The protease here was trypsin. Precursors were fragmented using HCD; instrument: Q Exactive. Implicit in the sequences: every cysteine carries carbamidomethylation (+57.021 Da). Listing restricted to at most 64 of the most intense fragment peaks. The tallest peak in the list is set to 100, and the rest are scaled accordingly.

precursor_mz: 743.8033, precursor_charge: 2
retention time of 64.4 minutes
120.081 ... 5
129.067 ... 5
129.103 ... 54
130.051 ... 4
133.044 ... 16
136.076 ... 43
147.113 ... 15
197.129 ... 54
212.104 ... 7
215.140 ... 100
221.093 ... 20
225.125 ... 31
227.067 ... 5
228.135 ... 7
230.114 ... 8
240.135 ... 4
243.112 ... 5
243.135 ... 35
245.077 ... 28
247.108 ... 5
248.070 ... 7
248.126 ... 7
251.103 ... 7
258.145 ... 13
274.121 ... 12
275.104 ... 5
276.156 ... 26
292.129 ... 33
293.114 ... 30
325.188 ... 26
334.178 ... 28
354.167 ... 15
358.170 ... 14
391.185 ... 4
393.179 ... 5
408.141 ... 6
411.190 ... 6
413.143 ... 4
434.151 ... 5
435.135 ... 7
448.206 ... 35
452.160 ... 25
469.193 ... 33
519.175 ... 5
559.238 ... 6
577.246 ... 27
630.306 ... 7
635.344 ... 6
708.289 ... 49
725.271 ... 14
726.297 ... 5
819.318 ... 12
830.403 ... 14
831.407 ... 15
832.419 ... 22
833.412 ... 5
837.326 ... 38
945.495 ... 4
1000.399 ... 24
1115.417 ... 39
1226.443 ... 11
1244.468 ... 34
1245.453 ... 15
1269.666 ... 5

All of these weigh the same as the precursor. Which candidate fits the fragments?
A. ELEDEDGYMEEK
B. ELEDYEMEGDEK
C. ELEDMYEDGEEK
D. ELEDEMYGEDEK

B

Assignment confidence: 99%
Interpreted peaks: y(1)+ at 147.11 | y(2)+ at 276.16 | y(3)+ at 391.19 | y(4)+ at 448.21 | y(5)+ at 577.25 | y(6)+ at 708.29 | y(7)+ at 837.33 | y(8)+ at 1000.40 | y(9)+ at 1115.42 | y(10)+ at 1244.47 | b(2)+ at 243.14 | y(1)-H2O+ at 129.10 | y(2)-H2O+ at 258.15 | y(5)-H2O+ at 559.24 | y(7)-H2O+ at 819.32 | y(10)-H2O+ at 1226.44 | b(2)-H2O+ at 225.13 | b(3)-H2O+ at 354.17 | b(4)-H2O+ at 469.19 | a(2)+ at 215.14 | int ED-H2O at 227.07 | int ED at 245.08 | int YE-H2O at 275.10 | int YE at 293.11 | int EDY at 408.14 | immonium Y at 136.08